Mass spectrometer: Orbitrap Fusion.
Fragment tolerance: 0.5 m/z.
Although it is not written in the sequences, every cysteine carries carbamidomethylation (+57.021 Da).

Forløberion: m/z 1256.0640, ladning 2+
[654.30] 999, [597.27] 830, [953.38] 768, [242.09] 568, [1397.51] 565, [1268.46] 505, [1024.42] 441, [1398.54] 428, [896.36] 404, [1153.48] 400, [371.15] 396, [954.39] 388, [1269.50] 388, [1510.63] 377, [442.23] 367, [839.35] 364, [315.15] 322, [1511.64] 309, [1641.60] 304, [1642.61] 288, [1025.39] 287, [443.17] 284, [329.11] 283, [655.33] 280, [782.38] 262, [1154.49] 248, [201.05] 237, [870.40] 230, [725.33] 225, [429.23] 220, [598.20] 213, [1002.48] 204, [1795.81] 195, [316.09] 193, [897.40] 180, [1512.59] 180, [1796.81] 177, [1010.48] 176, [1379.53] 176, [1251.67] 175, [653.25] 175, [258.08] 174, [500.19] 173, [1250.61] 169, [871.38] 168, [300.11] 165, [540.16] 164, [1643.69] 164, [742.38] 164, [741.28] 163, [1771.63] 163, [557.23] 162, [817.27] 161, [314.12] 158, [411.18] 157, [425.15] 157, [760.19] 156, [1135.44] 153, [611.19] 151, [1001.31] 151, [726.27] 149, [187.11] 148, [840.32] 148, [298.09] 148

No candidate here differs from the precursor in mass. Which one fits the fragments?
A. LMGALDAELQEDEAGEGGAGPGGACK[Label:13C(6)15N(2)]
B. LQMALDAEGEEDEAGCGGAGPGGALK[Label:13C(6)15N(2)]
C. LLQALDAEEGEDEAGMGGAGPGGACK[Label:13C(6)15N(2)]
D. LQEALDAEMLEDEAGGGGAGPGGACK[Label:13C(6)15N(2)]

D, i.e. LQEALDAEMLEDEAGGGGAGPGGACK[Label:13C(6)15N(2)].

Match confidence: very strong
Ion assignments: 242.09 is b2; 298.09 is y2-NH3; 315.15 is y2; 371.15 is b3; 425.15 is b4-NH3 or y4-H2O; 442.23 is b4; 443.17 is y4; 500.19 is y5; 597.27 is y6; 598.20 is y6 isotope; 653.25 is b6-NH3; 654.30 is y7; 655.33 is y7 isotope; 725.33 is y8; 741.28 is b7; 782.38 is y9; 839.35 is y10; 840.32 is y10 isotope; 870.40 is b8; 896.36 is y11; 897.40 is y11 isotope; 953.38 is y12; 954.39 is y12 isotope; 1001.31 is b9; 1024.42 is y13; 1025.39 is y13 isotope; 1135.44 is y14-H2O or y24²⁺; 1153.48 is y14; 1154.49 is y14 isotope; 1268.46 is y15; 1269.50 is y15 isotope; 1379.53 is y16-H2O; 1397.51 is y16; 1398.54 is y16 isotope; 1510.63 is y17; 1511.64 is y17 isotope; 1641.60 is y18; 1642.61 is y18 isotope